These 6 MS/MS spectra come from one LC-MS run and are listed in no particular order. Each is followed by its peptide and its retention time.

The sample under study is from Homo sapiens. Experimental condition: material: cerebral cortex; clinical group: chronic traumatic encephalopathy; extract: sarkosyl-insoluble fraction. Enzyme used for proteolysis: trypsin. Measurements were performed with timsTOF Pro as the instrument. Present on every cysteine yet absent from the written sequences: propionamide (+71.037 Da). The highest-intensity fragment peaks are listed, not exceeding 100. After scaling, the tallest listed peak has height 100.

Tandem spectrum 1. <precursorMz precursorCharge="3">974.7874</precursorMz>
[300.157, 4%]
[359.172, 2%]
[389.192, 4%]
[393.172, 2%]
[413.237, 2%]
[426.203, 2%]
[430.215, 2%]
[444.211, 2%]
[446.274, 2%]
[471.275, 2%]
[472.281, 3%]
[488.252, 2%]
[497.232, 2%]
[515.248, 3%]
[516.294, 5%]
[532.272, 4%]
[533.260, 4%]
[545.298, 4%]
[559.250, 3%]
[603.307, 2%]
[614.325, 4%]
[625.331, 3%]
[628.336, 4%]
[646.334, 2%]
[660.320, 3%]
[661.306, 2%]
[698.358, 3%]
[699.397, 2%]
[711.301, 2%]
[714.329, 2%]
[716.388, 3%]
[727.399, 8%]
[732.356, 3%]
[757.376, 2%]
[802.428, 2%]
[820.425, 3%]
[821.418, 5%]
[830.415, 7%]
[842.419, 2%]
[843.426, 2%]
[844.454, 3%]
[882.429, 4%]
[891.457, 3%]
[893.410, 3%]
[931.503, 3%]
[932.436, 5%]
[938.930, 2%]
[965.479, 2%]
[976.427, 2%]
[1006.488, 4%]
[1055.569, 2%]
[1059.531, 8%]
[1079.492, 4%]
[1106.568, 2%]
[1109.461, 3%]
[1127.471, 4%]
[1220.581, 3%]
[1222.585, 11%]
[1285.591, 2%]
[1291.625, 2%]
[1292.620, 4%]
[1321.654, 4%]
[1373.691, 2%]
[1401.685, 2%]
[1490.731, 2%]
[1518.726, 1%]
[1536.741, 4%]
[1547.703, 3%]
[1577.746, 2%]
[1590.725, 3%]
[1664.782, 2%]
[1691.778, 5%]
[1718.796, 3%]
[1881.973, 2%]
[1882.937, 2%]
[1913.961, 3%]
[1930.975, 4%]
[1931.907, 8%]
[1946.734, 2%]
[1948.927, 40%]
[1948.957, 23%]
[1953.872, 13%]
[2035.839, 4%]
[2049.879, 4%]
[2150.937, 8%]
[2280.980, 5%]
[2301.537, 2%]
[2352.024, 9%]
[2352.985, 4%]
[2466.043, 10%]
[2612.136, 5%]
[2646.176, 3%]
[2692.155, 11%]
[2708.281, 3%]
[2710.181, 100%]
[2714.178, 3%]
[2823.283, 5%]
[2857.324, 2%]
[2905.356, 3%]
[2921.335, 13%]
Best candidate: VLPFNAETCNATGPDLEFSM(ox)HDGTIR 99%
Assignments: internal PFN = 359.172; y4 = 446.274; internal PFNAE = 559.250; b6-NH3 = 625.331; y11^2+ = 661.306; y6 = 698.358; y8 = 932.436; y17^2+ = 938.930; y9 = 1079.492; y14 = 1590.725; y15 = 1691.778; y20 = 2280.980; y21 = 2352.024; y22 = 2466.043; y24-CH4SO = 2646.176; y24-H2O = 2692.155; y24 = 2710.181; y25 = 2823.283
Retention time: 71.0 min

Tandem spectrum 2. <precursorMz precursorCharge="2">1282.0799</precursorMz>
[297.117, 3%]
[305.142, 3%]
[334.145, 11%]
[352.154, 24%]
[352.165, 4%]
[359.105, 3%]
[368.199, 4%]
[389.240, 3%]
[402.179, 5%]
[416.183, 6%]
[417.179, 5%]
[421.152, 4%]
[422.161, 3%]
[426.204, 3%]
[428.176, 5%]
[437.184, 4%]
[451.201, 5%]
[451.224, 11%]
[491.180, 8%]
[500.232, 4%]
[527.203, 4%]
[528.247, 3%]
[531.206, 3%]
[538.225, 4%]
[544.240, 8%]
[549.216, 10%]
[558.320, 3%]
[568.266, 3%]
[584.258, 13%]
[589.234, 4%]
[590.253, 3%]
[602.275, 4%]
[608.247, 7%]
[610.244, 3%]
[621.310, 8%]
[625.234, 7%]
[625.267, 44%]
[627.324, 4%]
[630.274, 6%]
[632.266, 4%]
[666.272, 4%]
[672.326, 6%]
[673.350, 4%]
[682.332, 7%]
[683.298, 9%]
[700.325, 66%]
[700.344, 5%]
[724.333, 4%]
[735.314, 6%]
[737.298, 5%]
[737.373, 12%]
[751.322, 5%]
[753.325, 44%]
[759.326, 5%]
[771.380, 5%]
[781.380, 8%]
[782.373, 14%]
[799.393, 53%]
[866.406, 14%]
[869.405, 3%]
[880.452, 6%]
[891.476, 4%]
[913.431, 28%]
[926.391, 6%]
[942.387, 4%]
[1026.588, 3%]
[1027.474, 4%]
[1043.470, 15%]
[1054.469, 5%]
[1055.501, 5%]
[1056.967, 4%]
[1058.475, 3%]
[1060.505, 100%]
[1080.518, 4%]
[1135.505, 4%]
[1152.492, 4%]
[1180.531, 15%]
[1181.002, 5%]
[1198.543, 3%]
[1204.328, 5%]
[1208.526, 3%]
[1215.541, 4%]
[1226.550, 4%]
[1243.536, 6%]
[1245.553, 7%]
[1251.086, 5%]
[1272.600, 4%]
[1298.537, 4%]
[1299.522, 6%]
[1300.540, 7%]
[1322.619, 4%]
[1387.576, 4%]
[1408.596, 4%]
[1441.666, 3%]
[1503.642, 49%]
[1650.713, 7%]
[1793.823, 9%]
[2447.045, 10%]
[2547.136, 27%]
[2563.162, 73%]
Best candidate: DTAQQGVVNFPYDDFIQCVM(ox)SV 99%
Assignments: y3-H2O = 334.145; y3 = 352.154; internal QCV = 402.179; b4 = 416.183; y4 = 451.224; internal PYDD = 491.180; b5-NH3 = 527.203; b5 = 544.240; internal QCVM(ox) = 549.216; y5 = 625.267; a7 = 672.326; b7-NH3 = 683.298; b7 = 700.325; y6-H2O = 735.314; y6 = 753.325; b8-H2O = 781.380; b8-NH3 = 782.373; b8 = 799.393; y7 = 866.406; b9 = 913.431; b10-NH3 = 1043.470; b10 = 1060.505; y10 = 1243.536; y12 = 1503.642; y13 = 1650.713; b16-NH3 = 1793.823
Retention time: 100.1 min

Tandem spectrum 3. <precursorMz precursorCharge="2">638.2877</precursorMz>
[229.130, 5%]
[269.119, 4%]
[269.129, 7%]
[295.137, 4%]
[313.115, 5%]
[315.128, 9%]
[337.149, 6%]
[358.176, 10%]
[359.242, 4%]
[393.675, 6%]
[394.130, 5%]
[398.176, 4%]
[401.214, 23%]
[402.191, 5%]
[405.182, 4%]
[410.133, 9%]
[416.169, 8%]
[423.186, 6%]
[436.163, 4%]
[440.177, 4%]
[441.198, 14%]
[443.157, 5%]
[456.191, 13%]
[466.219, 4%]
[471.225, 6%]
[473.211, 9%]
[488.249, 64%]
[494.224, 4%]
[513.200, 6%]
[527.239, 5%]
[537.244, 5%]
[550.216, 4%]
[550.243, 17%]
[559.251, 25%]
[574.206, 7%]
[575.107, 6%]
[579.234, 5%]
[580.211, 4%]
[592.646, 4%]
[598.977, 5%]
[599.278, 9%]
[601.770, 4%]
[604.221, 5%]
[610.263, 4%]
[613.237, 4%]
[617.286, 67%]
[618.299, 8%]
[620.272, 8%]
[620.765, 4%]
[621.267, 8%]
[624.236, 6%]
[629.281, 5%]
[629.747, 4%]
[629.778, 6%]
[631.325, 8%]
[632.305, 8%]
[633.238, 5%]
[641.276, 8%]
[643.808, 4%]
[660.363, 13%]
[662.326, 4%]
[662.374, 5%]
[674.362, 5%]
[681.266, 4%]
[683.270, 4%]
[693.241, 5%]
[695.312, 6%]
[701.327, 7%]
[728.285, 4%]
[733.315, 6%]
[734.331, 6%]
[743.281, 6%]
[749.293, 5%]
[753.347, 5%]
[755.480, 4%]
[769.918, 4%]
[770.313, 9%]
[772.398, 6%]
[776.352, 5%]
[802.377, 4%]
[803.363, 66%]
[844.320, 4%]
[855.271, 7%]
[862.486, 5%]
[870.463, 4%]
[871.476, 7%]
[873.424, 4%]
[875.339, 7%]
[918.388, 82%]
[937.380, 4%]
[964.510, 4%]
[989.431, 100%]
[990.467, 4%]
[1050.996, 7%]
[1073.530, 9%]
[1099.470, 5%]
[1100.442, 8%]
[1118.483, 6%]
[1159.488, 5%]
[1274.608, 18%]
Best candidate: GTQADWESPER 99%
Assignments: b3-H2O = 269.129; internal QAD = 315.128; b4 = 358.176; y6-NH3^2+ = 393.675; y3 = 401.214; y6^2+ = 402.191; y4-NH3 = 471.225; y4 = 488.249; y9-H2O^2+ = 550.243; y9^2+ = 559.251; y5-H2O = 599.278; y5 = 617.286; prec-H2O^2+ = 629.281; prec-NH3^2+ = 629.778; b6-H2O = 641.276; b7-H2O = 770.313; y6 = 803.363; b8 = 875.339; y7 = 918.388; y8 = 989.431; y9-H2O = 1099.470
Retention time: 25.2 min

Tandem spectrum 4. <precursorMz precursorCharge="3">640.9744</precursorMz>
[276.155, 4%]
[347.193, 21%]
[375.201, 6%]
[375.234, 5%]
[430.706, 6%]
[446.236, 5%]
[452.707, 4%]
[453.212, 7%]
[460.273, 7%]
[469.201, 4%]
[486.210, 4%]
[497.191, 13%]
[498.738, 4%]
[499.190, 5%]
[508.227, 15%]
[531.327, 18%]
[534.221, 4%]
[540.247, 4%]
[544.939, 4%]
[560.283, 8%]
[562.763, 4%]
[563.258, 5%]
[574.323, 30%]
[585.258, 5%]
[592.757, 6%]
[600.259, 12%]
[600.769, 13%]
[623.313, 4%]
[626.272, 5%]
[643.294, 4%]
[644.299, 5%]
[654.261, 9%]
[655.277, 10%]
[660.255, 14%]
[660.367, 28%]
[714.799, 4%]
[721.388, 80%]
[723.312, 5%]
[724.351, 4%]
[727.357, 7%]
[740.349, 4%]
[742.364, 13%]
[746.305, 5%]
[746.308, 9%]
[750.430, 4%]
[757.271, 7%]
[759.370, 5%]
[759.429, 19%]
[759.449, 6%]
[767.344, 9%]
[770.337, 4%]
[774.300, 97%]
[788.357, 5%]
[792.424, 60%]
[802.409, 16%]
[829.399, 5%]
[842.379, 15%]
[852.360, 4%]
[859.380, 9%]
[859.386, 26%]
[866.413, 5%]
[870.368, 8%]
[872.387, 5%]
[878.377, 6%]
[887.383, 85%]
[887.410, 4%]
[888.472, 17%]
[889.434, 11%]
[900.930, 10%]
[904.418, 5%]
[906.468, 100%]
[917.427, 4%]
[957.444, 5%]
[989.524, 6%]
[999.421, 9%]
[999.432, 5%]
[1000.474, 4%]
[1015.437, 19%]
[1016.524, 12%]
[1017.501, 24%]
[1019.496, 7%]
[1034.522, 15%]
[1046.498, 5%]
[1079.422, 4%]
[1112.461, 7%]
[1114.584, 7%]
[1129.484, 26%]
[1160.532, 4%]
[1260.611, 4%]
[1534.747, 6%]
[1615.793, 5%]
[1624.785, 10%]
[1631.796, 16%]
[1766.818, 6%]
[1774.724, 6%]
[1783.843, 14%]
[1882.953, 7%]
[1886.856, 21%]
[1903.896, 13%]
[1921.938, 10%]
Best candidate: CNAHYNLQNAFNLAEK 99%
Assignments: y2 = 276.155; y3 = 347.193; internal FNL = 375.201; internal AFNL = 446.236; y4 = 460.273; a4 = 469.201; internal NAHY = 486.210; b4 = 497.191; b8^2+ = 508.227; y14^3+ = 544.939; y5 = 574.323; b10^2+ = 600.769; b5 = 660.255; y6 = 721.388; a6 = 746.305; b6-NH3 = 757.271; b6 = 774.300; y7 = 792.424; a7 = 859.386; b7-NH3 = 870.368; b7 = 887.383; y8-NH3 = 889.434; y8 = 906.468; b8 = 1015.437; y9-H2O = 1016.524; y9-NH3 = 1017.501; y9 = 1034.522; b9-NH3 = 1112.461; b9 = 1129.484; y14-NH3 = 1615.793
Retention time: 54.3 min

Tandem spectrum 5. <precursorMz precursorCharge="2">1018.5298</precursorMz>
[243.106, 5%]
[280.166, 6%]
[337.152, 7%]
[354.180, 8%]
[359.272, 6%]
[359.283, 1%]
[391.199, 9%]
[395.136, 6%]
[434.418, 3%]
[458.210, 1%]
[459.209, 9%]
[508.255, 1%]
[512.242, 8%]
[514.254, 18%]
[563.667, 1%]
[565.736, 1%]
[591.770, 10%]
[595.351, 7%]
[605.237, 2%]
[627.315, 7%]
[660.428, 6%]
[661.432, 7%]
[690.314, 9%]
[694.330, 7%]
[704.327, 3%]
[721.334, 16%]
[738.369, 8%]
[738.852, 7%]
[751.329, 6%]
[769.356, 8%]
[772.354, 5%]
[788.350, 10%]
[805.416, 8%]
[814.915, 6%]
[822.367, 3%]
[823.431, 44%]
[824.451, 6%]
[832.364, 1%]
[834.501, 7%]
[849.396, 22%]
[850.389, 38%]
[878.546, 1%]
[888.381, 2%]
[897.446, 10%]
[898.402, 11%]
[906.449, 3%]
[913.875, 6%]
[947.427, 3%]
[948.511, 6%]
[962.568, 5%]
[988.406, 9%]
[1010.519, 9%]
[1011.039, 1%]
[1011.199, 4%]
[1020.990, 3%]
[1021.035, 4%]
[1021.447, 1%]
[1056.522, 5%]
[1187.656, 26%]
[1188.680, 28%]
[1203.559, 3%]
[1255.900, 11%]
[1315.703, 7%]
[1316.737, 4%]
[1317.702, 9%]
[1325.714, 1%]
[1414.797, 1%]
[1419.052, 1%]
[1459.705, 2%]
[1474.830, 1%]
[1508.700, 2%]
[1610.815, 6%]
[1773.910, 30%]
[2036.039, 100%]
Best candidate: YVQCGVQPQQSSVTTIVK 99%
Assignments: internal QPQ = 354.180; y3 = 359.272; b3 = 391.199; b5-NH3 = 605.237; internal PQQSSV = 627.315; y6 = 660.428; b6 = 721.334; y15-NH3^2+ = 814.915; y15^2+ = 823.431; b7-NH3 = 832.364; y8 = 834.501; b7 = 849.396; y9 = 962.568; y11 = 1187.656; y12 = 1315.703; y13 = 1414.797; y16 = 1773.910
Retention time: 47.9 min

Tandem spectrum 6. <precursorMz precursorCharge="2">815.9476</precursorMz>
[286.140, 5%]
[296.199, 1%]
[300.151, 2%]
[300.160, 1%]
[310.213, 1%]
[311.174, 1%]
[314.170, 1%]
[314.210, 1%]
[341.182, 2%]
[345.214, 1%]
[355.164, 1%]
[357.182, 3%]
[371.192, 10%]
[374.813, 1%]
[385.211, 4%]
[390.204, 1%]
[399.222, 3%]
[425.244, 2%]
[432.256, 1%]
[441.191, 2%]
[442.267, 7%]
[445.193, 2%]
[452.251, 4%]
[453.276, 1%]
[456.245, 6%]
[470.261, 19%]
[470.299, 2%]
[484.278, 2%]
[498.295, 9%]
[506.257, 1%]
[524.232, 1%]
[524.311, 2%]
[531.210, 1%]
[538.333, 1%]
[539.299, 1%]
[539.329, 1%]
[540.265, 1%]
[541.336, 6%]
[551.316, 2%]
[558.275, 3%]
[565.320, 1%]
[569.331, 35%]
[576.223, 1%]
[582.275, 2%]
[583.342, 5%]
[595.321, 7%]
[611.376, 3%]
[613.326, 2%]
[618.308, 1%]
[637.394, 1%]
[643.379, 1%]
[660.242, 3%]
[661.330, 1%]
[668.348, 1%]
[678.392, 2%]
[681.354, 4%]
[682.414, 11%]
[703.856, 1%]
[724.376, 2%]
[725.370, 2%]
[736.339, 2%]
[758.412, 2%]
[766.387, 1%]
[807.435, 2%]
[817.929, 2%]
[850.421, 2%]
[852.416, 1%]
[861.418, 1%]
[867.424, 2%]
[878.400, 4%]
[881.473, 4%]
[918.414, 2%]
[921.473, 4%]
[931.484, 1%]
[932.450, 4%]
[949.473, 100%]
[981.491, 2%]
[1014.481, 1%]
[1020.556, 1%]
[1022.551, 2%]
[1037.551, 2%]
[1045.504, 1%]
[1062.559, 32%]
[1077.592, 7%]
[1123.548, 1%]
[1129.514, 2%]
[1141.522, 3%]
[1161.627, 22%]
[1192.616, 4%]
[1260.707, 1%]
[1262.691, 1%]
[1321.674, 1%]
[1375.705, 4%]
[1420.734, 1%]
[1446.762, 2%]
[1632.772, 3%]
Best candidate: ALADVVIPQEYGISR 99%
Assignments: internal ADV = 286.140; internal VIP = 310.213; internal DVV = 314.170; internal PQE = 355.164; b4 = 371.192; internal ADVV = 385.211; internal LADV = 399.222; y4 = 432.256; a5 = 442.267; b5-H2O = 452.251; b5 = 470.261; a6 = 541.336; b6-H2O = 551.316; b6 = 569.331; y5 = 595.321; b7 = 682.414; prec-NH3^2+ = 807.435; y7 = 852.416; y8-NH3 = 932.450; y8 = 949.473; y9 = 1062.559; y10 = 1161.627; y11 = 1260.707; y13 = 1446.762
Retention time: 71.0 min